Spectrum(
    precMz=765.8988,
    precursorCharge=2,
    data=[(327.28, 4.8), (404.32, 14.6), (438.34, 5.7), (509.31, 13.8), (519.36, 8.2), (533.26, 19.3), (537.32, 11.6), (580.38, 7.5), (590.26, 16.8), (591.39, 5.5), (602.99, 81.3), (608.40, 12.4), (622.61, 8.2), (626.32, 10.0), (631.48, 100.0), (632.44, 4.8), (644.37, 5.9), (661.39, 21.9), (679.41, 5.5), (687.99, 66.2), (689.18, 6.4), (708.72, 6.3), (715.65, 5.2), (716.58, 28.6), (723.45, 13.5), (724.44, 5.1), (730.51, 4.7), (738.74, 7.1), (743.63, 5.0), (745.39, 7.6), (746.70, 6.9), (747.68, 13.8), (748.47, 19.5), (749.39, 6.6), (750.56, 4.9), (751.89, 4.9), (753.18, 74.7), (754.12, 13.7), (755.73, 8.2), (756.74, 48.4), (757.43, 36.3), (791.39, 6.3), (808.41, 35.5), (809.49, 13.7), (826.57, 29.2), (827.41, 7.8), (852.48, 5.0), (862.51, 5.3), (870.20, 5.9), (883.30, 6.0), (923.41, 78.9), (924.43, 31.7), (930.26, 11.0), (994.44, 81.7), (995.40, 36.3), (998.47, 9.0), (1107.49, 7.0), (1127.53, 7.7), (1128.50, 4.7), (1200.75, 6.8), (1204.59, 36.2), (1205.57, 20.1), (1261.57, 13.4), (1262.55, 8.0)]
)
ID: VGLGPIADFQETQR
Match confidence: secure, 99%
Molecular formula: C67H107N19O22
Precursor mass error: -0.5 ppm
Cleavages seen: 11 of 13
Matched peaks:
b4	327.28
y3	404.32
a6	509.31
b6-H2O	519.36
y4	533.26
b6	537.32
a7	580.38
y10^2	602.99
b7	608.40
y11^2	631.48
y5-NH3	644.37
y5	661.39
y12^2	687.99
y13^2	716.58
b8	723.45
b8 13C	724.44
precursor-H2O^2	756.74
y6-NH3	791.39
y6	808.41
y6 13C	809.49
b9-H2O	852.48
y7	923.41
y7 13C	924.43
y8	994.44
y8 13C	995.40
b10	998.47
y9	1107.49
b11	1127.53
b11 13C	1128.50
y10	1204.59
y10 13C	1205.57
y11	1261.57
y11 13C	1262.55

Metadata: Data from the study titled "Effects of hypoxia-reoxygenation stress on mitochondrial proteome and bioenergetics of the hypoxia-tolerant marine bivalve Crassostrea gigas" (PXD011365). The biological source of the sample is Magallana gigas. Experimental condition: material: gill mitochondria; extract: phosphoprotein-enriched mitochondrial proteins. Cleaved with trypsin. Fragments were measured at unit resolution, so match them within 0.5 m/z.